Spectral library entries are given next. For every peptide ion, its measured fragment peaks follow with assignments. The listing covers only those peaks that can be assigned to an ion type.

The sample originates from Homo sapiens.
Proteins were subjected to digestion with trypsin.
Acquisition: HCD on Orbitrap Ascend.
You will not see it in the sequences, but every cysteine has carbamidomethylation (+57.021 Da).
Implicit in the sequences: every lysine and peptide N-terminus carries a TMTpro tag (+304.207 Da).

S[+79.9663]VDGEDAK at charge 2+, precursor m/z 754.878
305.214=3 intact tag
451.319=6 y1
473.304=4 b2-98
522.357=11 y2
588.332=7 b3-98
637.384=2 y3
686.306=2 b3
705.892=100 p-98(2+)
745.872=2 p-18(2+)
774.396=2 b5-98
823.448=10 y5
889.421=8 b6-98
938.475=4 y6
960.462=4 b7-98
987.399=2 b6
1037.543=3 y7
Posterior probability: 99%